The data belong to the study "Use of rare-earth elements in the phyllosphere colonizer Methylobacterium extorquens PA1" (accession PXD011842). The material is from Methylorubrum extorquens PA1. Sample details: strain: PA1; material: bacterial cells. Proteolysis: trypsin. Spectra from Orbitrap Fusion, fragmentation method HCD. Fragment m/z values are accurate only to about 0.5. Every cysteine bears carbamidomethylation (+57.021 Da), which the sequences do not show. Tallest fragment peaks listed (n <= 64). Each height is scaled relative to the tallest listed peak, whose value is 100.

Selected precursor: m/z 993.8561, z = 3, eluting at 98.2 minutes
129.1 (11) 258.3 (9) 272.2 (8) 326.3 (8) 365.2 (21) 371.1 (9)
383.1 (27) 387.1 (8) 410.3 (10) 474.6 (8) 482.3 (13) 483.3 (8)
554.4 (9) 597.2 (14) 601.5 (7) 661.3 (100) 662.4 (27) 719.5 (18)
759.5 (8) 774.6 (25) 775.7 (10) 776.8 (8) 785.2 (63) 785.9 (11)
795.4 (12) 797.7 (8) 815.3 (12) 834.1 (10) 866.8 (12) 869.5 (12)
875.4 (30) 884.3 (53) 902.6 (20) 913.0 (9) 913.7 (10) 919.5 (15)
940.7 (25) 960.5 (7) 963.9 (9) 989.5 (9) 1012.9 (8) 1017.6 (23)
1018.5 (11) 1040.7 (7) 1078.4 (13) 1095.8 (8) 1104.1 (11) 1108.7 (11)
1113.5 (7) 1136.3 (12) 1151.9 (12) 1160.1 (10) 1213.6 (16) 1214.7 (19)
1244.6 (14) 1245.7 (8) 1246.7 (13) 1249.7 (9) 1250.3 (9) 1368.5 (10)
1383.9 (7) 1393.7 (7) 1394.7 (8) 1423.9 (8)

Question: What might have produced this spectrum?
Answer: (pyro)-QITGVDLDKFLPTPNINLDKIPECQK - near certain

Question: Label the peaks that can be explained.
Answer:
661.3 y5
774.6 y6
902.6 y7
1017.6 y8
1244.6 y10
785.2 y13^2
884.3 y15^2
940.7 y16^2
1078.4 y18^2
795.4 y20^3
1249.7 y21^2
866.8 y22^3
919.5 y24^3
326.3 b3
383.1 b4
482.3 b5
597.2 b6
1213.6 b11
1160.1 b21^2
129.1 y1-18
1113.5 y9-17
365.2 b4-18
1393.7 b13-18
1394.7 b13-17
875.4 y15-18^2 or y15-17^2
662.4 y5 13C
775.7 y6 13C
1018.5 y8 13C
1245.7 y10 13C

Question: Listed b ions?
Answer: b3, b4, b5, b6, b11 and b21.

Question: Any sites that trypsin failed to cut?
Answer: The missed-cleavage count is 2, with no cut after K9 and K20.

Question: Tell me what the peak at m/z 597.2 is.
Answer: Ion: b6. m/z: 597.2. Corresponds to the first 6 residues (QITGVD), charge 1+.

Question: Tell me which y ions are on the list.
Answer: y5, y6, y7, y8, y10, y13, y15, y16, y18, y20, y21, y22 and y24.